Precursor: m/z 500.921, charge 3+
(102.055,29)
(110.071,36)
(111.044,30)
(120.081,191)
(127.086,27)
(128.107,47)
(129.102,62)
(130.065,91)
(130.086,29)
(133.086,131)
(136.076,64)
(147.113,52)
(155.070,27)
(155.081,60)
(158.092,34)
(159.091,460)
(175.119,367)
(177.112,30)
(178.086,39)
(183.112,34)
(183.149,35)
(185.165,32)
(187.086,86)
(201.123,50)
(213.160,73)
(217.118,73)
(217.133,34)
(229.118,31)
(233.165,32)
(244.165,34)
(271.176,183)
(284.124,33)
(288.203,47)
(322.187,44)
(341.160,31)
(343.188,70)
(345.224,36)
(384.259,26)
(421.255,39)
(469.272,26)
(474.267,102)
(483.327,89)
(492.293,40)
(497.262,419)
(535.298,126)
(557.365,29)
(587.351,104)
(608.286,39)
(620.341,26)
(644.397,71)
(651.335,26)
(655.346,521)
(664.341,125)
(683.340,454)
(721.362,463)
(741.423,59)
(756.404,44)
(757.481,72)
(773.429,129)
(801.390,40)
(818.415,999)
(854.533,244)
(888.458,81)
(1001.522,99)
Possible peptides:
#1 RWPGWPGENVFR (confidence 0.99)
Modifications: none | Elemental formula: C71H97N21O16 | Calculated mass: 1499.7422 Da | Intensity explained: 62% | Bonds covered: 9 of 11 | Observed mass: 1499.741 Da | Residues the ladder does not order: R1-W2, P3-G4
Explained peaks:
- Imm-E, 102.055
- Imm-F, 120.081
- int(PG-CO), 127.086
- int(PG), 155.081
- y1-NH3, 158.092
- Imm-W, 159.091
- y1, 175.119
- int(PGE), 284.124
- y2, 322.187
- int(WPG), 341.160
- b2, 343.188
- y3, 421.255
- b4, 497.262
- y4, 535.298
- a5, 655.346
- y5, 664.341
- b5, 683.340
- y6, 721.362
- y7-NH3, 801.390
- y7, 818.415

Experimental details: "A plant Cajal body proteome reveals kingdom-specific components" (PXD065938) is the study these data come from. Taxon: Nicotiana benthamiana. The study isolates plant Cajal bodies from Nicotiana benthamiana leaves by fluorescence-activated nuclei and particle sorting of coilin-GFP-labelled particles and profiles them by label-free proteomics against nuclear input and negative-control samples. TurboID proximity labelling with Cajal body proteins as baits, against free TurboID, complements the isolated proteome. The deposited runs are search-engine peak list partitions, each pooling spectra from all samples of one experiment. Recorded for this sample: material: leaf nuclear fractions and isolated Cajal bodies; extract: fluorescence-activated sorted nuclei and particles, crosslink reversed; method: label-free, Orbitrap Exploris 480, top20 HCD; pooled peak list. Protease used: trypsin. The peak lists were processed by MaxQuant, which moves fragments of known charge to their 1+ m/z.